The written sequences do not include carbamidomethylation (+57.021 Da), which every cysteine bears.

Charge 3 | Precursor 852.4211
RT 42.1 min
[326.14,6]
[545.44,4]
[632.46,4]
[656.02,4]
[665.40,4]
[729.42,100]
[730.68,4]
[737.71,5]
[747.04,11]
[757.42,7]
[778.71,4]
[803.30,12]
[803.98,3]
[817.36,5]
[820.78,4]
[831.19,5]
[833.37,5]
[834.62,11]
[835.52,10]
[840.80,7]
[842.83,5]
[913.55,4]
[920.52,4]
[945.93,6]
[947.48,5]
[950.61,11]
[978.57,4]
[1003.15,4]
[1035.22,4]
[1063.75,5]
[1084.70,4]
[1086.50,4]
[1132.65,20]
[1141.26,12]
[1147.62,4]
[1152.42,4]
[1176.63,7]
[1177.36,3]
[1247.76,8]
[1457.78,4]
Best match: PKHELTIEEADNDLDGLNYLAGK (high, 99%)
Chemical formula: C111H175N29O40
Matched intensity: 25%
Protein match: Glucose-6-phosphate isomerase (pgi, P80860)
Stretches of unproven order: P1-D11, N12-D13, D15-G16, G22-K23
Interpreted peaks: 665.40 y6, 778.71 y7, 950.61 y9, 1063.75 y10, 632.46 b11 2+, 747.04 b13 2+, 803.30 b14 2+, 945.93 b17 2+, 1003.15 b18 2+, 1084.70 b19 2+, 1141.26 b20 2+, 1176.63 b21 2+

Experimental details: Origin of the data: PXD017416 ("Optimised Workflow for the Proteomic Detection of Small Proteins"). The material is from Bacillus subtilis subsp. subtilis str. 168. Proteolytic enzyme: trypsin. These are CID spectra. Low-resolution MS/MS; allow 0.5 m/z on fragment masses.